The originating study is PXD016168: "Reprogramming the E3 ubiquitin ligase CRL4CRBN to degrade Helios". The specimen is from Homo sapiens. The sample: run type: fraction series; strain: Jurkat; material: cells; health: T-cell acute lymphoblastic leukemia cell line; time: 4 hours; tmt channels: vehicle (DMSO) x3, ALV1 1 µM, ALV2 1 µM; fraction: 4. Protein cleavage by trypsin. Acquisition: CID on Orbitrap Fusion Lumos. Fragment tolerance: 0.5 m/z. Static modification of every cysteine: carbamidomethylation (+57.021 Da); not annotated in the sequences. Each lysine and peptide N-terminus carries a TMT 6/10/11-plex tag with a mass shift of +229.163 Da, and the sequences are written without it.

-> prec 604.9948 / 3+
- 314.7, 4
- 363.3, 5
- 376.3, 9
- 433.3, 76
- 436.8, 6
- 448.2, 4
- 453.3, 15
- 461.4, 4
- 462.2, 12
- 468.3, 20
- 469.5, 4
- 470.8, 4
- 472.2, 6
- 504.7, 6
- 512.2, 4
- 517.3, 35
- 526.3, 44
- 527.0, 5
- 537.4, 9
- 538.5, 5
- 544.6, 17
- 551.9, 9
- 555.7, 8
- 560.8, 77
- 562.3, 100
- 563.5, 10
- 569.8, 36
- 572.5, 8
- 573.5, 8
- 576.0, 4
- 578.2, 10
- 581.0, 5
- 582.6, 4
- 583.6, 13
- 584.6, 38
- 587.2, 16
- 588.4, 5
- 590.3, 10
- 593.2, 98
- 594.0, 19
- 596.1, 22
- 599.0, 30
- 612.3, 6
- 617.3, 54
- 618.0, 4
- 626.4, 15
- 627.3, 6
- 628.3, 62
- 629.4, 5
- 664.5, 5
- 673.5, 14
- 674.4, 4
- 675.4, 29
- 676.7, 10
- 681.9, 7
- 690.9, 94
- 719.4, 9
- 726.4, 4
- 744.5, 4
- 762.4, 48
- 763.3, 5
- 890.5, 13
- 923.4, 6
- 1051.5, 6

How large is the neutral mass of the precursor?
1811.963 Da = 3 × (m/z − 1.00728).

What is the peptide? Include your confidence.
THCPPTQSLEGK
Posterior probability: 0.99

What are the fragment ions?
y1	376.3
y2	433.3
y3	562.3
y4	675.4
y5	762.4
y6	890.5
y9²⁺	593.2
y10²⁺	673.5
b2	468.3
b3	628.3
b3²⁺	314.7
b4²⁺	363.3
b6	923.4
b6²⁺	462.2
b7	1051.5
b7²⁺	526.3
b8²⁺	569.8
b9²⁺	626.4
b10²⁺	690.9
b11²⁺	719.4
y5-H2O	744.5
y6-H2O²⁺	436.8
b6-H2O²⁺	453.3
b7-H2O²⁺	517.3
b8-H2O²⁺	560.8
b9-H2O²⁺	617.3
b10-H2O²⁺	681.9
p-H2O³⁺	599.0
b2 M+1	469.5
y3 M+1	563.5
b3 M+1	629.4
y5 M+1	763.3

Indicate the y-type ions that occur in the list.
y1, y2, y3, y4, y5, y6, y9 and y10.

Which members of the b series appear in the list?
b2, b3, b4, b6, b7, b8, b9, b10 and b11.

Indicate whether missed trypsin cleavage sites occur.
None were missed.

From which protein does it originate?
Zinc finger protein 414 (ZNF414, Q96IQ9), residues 132 to 143.